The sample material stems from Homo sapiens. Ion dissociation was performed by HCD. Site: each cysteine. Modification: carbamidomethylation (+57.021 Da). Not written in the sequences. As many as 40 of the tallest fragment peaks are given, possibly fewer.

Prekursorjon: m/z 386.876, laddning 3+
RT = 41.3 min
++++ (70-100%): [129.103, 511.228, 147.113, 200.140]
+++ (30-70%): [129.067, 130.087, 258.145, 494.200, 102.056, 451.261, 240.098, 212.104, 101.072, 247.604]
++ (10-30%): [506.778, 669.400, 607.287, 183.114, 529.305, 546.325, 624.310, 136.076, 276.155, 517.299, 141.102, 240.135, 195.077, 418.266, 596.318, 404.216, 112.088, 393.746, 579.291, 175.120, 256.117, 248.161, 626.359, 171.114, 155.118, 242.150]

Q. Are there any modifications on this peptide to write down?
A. The answer is no.

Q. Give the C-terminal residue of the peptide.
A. Lysine (K).

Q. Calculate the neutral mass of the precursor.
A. 1157.606 Da, obtained as 3 × (m/z − 1.00728).

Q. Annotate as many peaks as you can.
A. 147.113 -> y1; 276.155 -> y2; 404.216 -> y3; 517.299 -> y4; 393.746 -> y6 2+; 451.261 -> y7 2+; 129.103 -> y1-H2O; 130.087 -> y1-NH3; 258.145 -> y2-H2O; 506.778 -> y8-NH3 2+; 240.098 -> b2-H2O; 511.228 -> b4-H2O; 256.117 -> b4-H2O 2+; 624.310 -> b5-H2O; 102.056 -> a1; 242.150 -> int. LQ; 101.072 -> Q immonium; 112.088 -> R-NH3 immonium

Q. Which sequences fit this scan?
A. EQDRLLQEK
Certainty: very strong